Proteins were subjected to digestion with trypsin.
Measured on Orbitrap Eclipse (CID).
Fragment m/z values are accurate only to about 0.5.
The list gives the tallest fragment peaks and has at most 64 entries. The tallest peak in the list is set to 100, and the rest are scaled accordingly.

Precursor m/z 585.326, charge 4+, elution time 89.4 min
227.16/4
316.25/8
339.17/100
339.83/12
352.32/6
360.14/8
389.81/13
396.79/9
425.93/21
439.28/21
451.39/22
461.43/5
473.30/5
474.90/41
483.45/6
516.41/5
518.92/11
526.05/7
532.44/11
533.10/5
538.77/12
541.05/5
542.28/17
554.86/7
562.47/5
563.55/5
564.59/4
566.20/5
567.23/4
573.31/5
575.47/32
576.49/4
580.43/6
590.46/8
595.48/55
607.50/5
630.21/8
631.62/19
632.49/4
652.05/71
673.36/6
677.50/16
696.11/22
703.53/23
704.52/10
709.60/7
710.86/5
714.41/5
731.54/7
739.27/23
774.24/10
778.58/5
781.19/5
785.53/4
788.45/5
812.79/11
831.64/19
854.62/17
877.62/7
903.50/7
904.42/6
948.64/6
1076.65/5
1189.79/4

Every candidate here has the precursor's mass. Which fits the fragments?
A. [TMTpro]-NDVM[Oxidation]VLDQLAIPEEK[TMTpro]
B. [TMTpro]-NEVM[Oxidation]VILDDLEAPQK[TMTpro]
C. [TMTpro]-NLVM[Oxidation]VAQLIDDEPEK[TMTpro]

C - [TMTpro]-NLVM[Oxidation]VAQLIDDEPEK[TMTpro].

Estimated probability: 0.99
Fragment ions: y3^2+ 339.17, b4^2+ 389.81, b5^2+ 439.28, y1 451.39, y5^2+ 461.43, b6^2+ 474.90, y6^2+ 518.92, b2 532.44, b7^2+ 538.77, y2-H2O 562.47, y7^2+ 575.47, y2 580.43, b8^2+ 595.48, b3 631.62, b3 M+1 632.49, b9^2+ 652.05, y3 677.50, y9^2+ 696.11, b10^2+ 709.60, y10^2+ 731.54, b4 778.58, y11^2+ 781.19, y4-H2O 788.45, b12^2+ 831.64, y12^2+ 854.62, b5 877.62, y5-H2O 903.50, b6 948.64, b7 1076.65, b8 1189.79